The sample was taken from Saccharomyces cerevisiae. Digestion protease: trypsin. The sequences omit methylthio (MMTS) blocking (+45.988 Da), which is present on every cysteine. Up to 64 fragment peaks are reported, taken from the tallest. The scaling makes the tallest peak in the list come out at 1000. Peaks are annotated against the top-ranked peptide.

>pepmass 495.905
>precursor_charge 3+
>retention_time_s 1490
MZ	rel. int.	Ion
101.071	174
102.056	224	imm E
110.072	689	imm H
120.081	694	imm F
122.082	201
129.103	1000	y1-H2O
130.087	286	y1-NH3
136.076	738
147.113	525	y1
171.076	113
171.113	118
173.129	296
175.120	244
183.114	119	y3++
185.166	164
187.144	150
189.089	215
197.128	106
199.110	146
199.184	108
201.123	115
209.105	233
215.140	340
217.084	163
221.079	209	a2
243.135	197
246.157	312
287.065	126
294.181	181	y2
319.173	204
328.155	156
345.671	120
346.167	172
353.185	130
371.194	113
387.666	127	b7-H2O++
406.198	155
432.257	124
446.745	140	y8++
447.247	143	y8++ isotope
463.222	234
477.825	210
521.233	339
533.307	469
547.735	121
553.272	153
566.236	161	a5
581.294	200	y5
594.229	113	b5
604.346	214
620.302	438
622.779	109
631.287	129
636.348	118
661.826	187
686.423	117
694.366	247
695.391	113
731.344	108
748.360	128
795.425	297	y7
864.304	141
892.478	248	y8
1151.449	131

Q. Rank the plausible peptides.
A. {"VCHAHPTLSEAFK": "secure, 99%"}

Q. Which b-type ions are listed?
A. b5.